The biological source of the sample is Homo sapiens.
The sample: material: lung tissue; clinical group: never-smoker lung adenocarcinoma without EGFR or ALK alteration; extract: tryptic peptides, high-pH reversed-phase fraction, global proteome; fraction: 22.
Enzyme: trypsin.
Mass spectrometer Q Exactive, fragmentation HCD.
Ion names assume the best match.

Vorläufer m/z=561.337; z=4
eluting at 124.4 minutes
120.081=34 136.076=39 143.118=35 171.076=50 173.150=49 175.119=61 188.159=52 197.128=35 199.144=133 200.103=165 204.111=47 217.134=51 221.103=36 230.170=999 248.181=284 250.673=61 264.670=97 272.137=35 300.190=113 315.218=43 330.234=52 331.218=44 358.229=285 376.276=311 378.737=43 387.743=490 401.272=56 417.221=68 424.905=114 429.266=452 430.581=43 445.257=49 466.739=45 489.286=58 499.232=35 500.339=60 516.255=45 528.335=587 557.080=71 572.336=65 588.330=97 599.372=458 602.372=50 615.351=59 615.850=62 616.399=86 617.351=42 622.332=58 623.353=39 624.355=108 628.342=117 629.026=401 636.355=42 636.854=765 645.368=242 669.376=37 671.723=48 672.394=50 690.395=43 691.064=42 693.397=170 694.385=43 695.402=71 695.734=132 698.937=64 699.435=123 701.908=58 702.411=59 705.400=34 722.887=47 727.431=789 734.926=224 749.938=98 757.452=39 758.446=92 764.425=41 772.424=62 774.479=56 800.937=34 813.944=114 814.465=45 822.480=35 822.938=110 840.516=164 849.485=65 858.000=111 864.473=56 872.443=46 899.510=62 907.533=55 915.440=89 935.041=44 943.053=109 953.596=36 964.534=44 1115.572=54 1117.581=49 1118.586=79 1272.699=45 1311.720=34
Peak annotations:
imm(F): 120.081
AQ internal: 200.103
cleaved tag: 230.170
RD internal: 272.137
a1: 330.234
b1: 358.229
y1: 376.276
y4++: 387.743
a2: 401.272
b2: 429.266
y8+++: 430.581
y5++: 445.257
a3: 500.339
PFRD internal: 516.255
b3: 528.335
parent-NH3++++: 557.080
y12+++: 572.336
y7-NH3++: 588.330
b4: 599.372
y8-NH3++: 636.854
y8++: 645.368
y9-NH3++: 693.397
a5: 699.435
y9++: 701.908
y9++ iso1: 702.411
b5: 727.431
b11++: 734.926
y10-NH3++: 749.938
y4-NH3: 757.452
y10++: 758.446
y4: 774.479
y11++: 822.480
b6: 840.516
y12-NH3++: 849.485
y12++: 858.000
y13++: 907.533
y14++: 943.053
b7: 953.596
y8-NH3: 1272.699
Possible identities:
  [+229.1629]-QAVAQILPFRDQNRK[+229.1629] | very high, 99%
Mods: a TMT 6/10/11-plex tag on the N-terminus and a TMT 6/10/11-plex tag on K15
Calculated monoisotopic mass: 2241.3112 Da
Matched intensity: 64%
Species: Homo sapiens
Precursor neutral mass: 2241.319 Da